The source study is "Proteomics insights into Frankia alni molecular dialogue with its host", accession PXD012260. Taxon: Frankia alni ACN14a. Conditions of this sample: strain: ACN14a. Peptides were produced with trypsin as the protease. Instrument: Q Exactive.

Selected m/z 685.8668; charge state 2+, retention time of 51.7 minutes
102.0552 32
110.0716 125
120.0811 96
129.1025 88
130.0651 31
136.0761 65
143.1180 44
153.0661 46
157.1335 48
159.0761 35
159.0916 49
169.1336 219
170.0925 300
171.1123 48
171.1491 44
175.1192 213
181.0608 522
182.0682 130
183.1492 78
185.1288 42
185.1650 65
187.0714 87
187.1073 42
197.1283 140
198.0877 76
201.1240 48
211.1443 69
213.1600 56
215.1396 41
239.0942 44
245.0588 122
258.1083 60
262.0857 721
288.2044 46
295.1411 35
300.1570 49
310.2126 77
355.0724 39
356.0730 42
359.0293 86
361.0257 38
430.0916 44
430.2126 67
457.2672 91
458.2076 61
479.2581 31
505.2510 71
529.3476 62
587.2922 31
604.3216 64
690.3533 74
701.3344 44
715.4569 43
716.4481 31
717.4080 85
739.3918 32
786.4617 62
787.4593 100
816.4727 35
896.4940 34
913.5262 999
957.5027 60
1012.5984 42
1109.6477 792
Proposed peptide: NM(ox)PVPVLVGSWR 99%
Explained intensity: 58%; Source protein: L-threonylcarbamoyladenylate synthase (FRAAL5943, Q0RDA2); Position in protein: 61-72; Residues whose order the peaks leave open: N1-M2, G9-W11
Explained peaks:
- 175.1192: y1
- 505.2510: y4
- 604.3216: y5
- 717.4080: y6
- 816.4727: y7
- 913.5262: y8
- 457.2672: y8^2+
- 1012.5984: y9
- 1109.6477: y10
- 262.0857: b2
- 458.2076: b4
- 587.2922: y5-NH3
- 896.4940: y8-NH3
- 198.0877: b2-CH4SO
- 245.0588: b2-NH3
- 295.1411: b3-CH4SO
- 430.2126: a4
- 169.1336: PV-CO internal
- 185.1650: VL-CO internal
- 197.1283: PV internal
- 213.1600: VL internal
- 310.2126: PVL internal
- 159.0916: immonium W